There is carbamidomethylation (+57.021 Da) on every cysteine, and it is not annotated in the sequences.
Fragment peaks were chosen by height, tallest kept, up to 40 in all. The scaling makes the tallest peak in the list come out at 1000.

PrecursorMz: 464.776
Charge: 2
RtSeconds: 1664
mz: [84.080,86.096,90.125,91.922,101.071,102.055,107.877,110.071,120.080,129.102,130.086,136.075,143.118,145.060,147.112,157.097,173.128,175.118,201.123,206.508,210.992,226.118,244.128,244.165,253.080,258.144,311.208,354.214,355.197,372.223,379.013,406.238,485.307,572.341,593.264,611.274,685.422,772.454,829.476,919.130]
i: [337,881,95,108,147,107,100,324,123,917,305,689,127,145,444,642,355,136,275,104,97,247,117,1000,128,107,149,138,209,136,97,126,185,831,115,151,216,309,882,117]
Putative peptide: VGSISLQPK, 0.99
Formula: C41H73N11O13 | Calculated mass: 927.5389 Da | Intensity explained: 76% | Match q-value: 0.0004 | From protein: Outer membrane protein beta-barrel domain-containing protein (CTM62_11425, A0A2D3L9X3) | Residues: 23-31 | Taxon: Prevotella intermedia | Neutral mass: 927.537 Da
Identified fragments: Imm-K-17 = 84.080, Imm-L/I = 86.096, Imm-Q = 101.071, a2 = 129.102, y1-17 = 130.086, internal GS = 145.060, y1 = 147.112, b2 = 157.097, internal SI-28 = 173.128, internal SI = 201.123, b3-18 = 226.118, b3 = 244.128, y2 = 244.165, internal GSI = 258.144, y3-18 = 354.214, y3-17 = 355.197, y3 = 372.223, y8-18^2+ = 406.238, y4 = 485.307, y5 = 572.341, y6 = 685.422, y7 = 772.454, y8 = 829.476

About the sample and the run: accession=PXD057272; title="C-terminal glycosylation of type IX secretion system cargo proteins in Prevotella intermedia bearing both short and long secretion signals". The biological source of the sample is Prevotella intermedia ATCC 25611 = DSM 20706. The peptides come from proteins digested with trypsin. The instrument used was Orbitrap Fusion Lumos.